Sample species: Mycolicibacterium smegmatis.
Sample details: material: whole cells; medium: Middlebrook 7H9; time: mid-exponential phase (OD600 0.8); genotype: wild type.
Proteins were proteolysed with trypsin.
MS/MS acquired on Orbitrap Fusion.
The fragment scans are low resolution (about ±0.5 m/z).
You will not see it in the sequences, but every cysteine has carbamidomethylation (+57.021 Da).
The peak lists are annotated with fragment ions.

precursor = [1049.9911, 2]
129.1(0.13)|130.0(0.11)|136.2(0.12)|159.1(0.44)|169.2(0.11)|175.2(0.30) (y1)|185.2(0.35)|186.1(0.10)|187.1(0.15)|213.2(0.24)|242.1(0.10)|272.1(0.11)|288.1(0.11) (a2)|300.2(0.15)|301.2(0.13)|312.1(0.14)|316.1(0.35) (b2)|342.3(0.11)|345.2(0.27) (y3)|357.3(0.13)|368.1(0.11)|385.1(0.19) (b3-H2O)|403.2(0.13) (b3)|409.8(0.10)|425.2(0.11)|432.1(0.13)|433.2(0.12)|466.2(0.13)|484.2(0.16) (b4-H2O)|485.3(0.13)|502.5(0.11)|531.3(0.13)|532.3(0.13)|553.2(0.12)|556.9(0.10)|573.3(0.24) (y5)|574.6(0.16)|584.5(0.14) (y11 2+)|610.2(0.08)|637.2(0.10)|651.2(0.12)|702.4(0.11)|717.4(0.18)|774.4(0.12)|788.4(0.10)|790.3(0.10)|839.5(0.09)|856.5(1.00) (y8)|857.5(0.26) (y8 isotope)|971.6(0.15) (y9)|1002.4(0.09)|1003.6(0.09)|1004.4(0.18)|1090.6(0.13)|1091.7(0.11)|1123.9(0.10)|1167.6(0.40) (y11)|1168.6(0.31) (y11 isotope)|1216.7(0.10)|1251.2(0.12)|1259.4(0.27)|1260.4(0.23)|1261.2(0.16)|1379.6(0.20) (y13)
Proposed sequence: WESVMSPDPVDPADLDVAR (prob. 0.99)
PTMs: none
Theoretical neutral mass: 2097.9677 Da
Bond coverage: 9 of 18
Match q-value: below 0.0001
Source protein: Chorismate synthase (aroC, A0QWQ9)
Species: Mycolicibacterium smegmatis
Measured neutral mass: 2097.968 Da